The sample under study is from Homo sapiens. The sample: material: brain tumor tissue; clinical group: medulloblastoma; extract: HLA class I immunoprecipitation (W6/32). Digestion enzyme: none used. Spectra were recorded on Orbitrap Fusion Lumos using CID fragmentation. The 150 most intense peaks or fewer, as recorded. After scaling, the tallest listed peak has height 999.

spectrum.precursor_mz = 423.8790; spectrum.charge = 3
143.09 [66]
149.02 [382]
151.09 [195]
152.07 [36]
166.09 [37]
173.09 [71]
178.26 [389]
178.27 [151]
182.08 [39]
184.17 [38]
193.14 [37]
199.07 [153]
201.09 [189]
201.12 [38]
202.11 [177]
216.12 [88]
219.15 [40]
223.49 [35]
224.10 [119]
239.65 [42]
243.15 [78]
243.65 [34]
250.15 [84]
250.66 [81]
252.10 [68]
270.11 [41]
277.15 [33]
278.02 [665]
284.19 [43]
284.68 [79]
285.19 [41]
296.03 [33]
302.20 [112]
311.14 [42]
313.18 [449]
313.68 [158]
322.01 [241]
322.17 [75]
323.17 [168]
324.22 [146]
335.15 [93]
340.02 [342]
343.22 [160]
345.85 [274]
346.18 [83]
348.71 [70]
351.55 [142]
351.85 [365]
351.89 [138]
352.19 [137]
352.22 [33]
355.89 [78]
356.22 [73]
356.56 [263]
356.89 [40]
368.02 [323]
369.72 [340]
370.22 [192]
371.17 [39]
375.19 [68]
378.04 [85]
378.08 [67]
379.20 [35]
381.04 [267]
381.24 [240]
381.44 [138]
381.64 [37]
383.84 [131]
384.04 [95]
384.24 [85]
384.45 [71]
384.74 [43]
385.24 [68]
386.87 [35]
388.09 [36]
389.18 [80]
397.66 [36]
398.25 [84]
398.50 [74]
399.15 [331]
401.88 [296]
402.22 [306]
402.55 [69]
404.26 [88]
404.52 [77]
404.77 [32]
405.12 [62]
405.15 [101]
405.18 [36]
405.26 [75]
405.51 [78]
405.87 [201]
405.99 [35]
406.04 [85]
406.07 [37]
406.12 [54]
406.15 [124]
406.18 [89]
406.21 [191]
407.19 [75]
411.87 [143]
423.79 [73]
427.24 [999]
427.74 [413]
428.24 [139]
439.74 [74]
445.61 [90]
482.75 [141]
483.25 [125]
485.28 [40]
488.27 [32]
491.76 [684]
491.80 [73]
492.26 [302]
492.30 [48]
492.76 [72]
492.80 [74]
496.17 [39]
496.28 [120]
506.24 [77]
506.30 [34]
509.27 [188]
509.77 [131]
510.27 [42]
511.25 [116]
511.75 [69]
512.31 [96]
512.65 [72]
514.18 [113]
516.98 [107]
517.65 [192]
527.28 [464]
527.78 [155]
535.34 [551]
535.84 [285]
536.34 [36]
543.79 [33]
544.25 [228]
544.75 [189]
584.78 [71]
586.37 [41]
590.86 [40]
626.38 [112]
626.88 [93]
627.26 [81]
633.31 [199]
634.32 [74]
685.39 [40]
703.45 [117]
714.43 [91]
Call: ESAEDIFFRR
Assignment confidence: 0.99
PTMs: none
Mass error: +0.2 ppm
Matched intensity: 29%
Protein: Splicing factor Cactin (CACTIN, Q8WUQ7)
Organism: Homo sapiens
Residues the ladder does not order: E1-S2, F8-R10
Peak annotations: y6^2 427.24, y7^2 491.76, y8^2 527.28, y4^2 313.18, y6^2 isotope 427.74, y8^3 351.85, y5^2 369.72, b4-H2O 399.15, y7^2 isotope 492.26, y5^2 isotope 370.22, y4^2 isotope 313.68, y8^2 isotope 527.78, b2-H2O 199.07, y7-H2O^2 482.75, y6^2 2nd isotope 428.24, y8^3 isotope 352.19, y7-H2O^2 isotope 483.25, b5-H2O 514.18, b6-H2O 627.26, y7^2 2nd isotope 492.76, y3^2 239.65, b3-H2O 270.11